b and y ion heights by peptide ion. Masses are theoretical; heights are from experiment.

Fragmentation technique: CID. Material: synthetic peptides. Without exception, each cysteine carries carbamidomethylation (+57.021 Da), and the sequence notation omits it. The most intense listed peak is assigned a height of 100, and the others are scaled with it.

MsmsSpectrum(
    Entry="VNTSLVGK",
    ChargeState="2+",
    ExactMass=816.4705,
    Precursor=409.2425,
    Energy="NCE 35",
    mz=np.array([147.113, 204.134, 214.119, 303.203, 315.166, 359.708, 416.287, 503.319, 515.282, 604.366, 614.351, 718.409]),
    intensity=np.array([1, 15, 39, 8, 9, 1, 6, 20, 3, 100, 5, 22]),
    ann=["y1", "y2", "b2", "y3", "b3", "y7^2", "y4", "y5", "b5", "y6", "b6", "y7"]
)

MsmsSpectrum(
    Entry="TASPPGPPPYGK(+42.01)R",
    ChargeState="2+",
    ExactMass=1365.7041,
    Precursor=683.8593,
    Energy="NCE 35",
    mz=np.array([505.775, 511.251, 554.301, 597.817, 759.415, 856.468, 913.489, 1010.542, 1107.595, 1192.600]),
    intensity=np.array([3, 2, 100, 35, 1, 5, 2, 5, 1, 1]),
    ann=["y9^2", "b6", "y10^2", "y11^2", "y6", "y7", "y8", "y9", "y10", "b12"]
)

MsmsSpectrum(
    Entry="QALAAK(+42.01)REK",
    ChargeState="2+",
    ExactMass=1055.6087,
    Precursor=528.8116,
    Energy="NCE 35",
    mz=np.array([200.103, 276.155, 313.187, 337.203, 372.722, 384.224, 391.238, 429.264, 432.257, 455.261, 464.782, 602.362, 625.367, 673.399, 744.436, 781.468, 857.520, 910.510, 928.557]),
    intensity=np.array([23, 8, 48, 17, 34, 18, 3, 80, 33, 82, 50, 46, 8, 92, 100, 19, 69, 60, 33]),
    ann=["b2", "y2", "b3", "y5^2", "y6^2", "b4", "b7^2", "y7^2", "y3", "b5", "y8^2", "y4", "b6", "y5", "y6", "b7", "y7", "b8", "y8"]
)

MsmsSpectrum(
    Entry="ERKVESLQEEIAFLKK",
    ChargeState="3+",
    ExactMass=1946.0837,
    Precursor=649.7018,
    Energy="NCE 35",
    mz=np.array([257.161, 268.184, 275.208, 286.151, 303.702, 360.244, 365.198, 388.292, 414.246, 421.740, 424.766, 485.769, 489.287, 513.314, 535.360, 550.291, 553.316, 606.397, 609.858, 614.812, 642.357, 653.374, 671.354, 706.873, 717.896, 719.481, 729.389, 767.430, 780.407, 831.477, 836.949, 842.473, 848.524, 900.996, 909.528, 970.532, 977.567, 1099.574, 1105.625, 1228.617, 1341.701, 1412.738, 1559.806]),
    intensity=np.array([4, 3, 8, 5, 2, 2, 2, 7, 4, 6, 4, 10, 5, 7, 27, 10, 8, 100, 10, 23, 13, 3, 12, 19, 3, 37, 7, 6, 26, 14, 22, 25, 40, 40, 10, 11, 52, 4, 12, 2, 1, 2, 1]),
    ann=["b4^2", "y4^2", "y2", "b2", "y5^2", "y6^2", "b6^2", "y3", "b3", "b7^2", "y7^2", "b8^2", "y8^2", "b4", "y4", "b9^2", "y9^2", "y5", "y10^2", "b10^2", "b5", "y11^2", "b11^2", "b12^2", "y12^2", "y6", "b6", "y13^2", "b13^2", "y14^2", "b14^2", "b7", "y7", "b15^2", "y15^2", "b8", "y8", "b9", "y9", "b10", "b11", "b12", "b13"]
)

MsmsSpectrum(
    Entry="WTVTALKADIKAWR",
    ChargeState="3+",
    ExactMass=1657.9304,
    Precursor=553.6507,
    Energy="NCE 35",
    mz=np.array([175.119, 216.621, 280.669, 288.134, 337.211, 361.198, 387.203, 394.724, 400.737, 430.243, 432.235, 436.255, 488.250, 494.290, 559.287, 560.330, 586.351, 614.358, 636.875, 649.877, 672.372, 673.414, 686.409, 736.933, 742.917, 788.441, 800.466, 859.478, 986.531, 987.573]),
    intensity=np.array([3, 2, 4, 7, 64, 5, 3, 2, 3, 4, 27, 1, 6, 6, 3, 8, 14, 2, 52, 5, 4, 6, 100, 39, 9, 3, 1, 4, 18, 9]),
    ann=["y1", "y3^2", "y4^2", "b2", "y5^2", "y2", "b3", "y6^2", "b7^2", "y7^2", "y3", "b8^2", "b4", "y8^2", "b5", "y4", "y10^2", "b11^2", "y11^2", "b12^2", "b6", "y5", "y12^2", "y13^2", "b13^2", "y6", "b7", "y7", "b9", "y8"]
)

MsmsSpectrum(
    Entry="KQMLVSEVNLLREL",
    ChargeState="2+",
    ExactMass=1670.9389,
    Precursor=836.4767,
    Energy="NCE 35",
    mz=np.array([257.161, 388.201, 417.246, 501.285, 530.330, 536.803, 600.354, 643.414, 687.386, 706.408, 757.457, 770.929, 772.429, 816.428, 856.525, 915.497, 985.568, 1029.540, 1072.600, 1142.624, 1171.668, 1255.708, 1284.752, 1411.809, 1415.793, 1543.851]),
    intensity=np.array([1, 2, 4, 2, 4, 3, 8, 5, 6, 18, 14, 100, 5, 4, 8, 5, 6, 3, 32, 2, 15, 3, 8, 3, 11, 4]),
    ann=["b2", "b3", "y3", "b4", "y4", "y9^2", "b5", "y5", "b6", "b12^2", "y6", "b13^2", "y13^2", "b7", "y7", "b8", "y8", "b9", "y9", "b10", "y10", "b11", "y11", "b12", "y12", "y13"]
)

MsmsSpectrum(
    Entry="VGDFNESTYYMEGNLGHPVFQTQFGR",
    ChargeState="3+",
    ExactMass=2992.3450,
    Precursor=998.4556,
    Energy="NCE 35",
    mz=np.array([379.209, 507.267, 533.235, 540.285, 608.315, 637.325, 662.278, 693.867, 736.374, 749.310, 750.889, 779.400, 843.921, 850.358, 883.442, 909.441, 957.902, 982.510, 990.973, 1013.421, 1055.962, 1072.505, 1079.563, 1123.028, 1129.497, 1166.544, 1176.484, 1216.622, 1231.066, 1244.050, 1273.644, 1288.087, 1307.525, 1308.079, 1386.728, 1419.135, 1436.568, 1447.646, 1493.589, 1557.792]),
    intensity=np.array([2, 2, 4, 2, 6, 4, 7, 4, 3, 2, 5, 29, 24, 3, 9, 32, 10, 10, 27, 4, 1, 52, 32, 45, 2, 100, 3, 3, 37, 3, 6, 44, 2, 2, 2, 2, 2, 5, 1, 1]),
    ann=["y3", "y4", "b5", "y9^2", "y5", "y11^2", "b6", "y12^2", "y6", "b7", "y13^2", "y14^2", "y15^2", "b8", "y7", "y16^2", "b17^2", "y8", "y17^2", "b9", "b19^2", "y18^2", "y9", "y19^2", "b20^2", "y20^2", "b10", "y10", "y21^2", "b22^2", "y11", "y22^2", "b11", "b23^2", "y12", "y24^2", "b12", "y25^2", "b13", "y14"]
)

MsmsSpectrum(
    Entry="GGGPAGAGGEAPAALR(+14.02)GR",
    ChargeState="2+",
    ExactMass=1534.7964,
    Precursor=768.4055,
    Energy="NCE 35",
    mz=np.array([232.140, 269.124, 340.162, 397.183, 402.257, 468.220, 477.778, 506.288, 515.341, 525.242, 534.799, 570.318, 582.263, 586.378, 598.828, 634.347, 652.839, 657.415, 681.350, 682.873, 711.306, 739.895, 754.468, 782.343, 825.505, 879.396, 950.433, 954.548, 1011.569, 1021.470, 1068.591, 1134.554, 1139.628, 1196.649, 1267.687, 1304.671, 1361.692]),
    intensity=np.array([10, 7, 11, 11, 4, 16, 5, 7, 4, 8, 25, 16, 4, 8, 41, 3, 8, 5, 8, 44, 87, 7, 34, 9, 100, 7, 5, 6, 7, 9, 17, 8, 5, 7, 2, 17, 14]),
    ann=["y2", "b4", "b5", "b6", "y3", "b7", "y9^2", "y10^2", "y4", "b8", "y11^2", "y12^2", "b9", "y5", "y13^2", "y14^2", "b16^2", "y6", "b17^2", "y15^2", "b10", "y17^2", "y7", "b11", "y8", "b12", "b13", "y9", "y10", "b14", "y11", "b15", "y12", "y13", "y14", "b16", "b17"]
)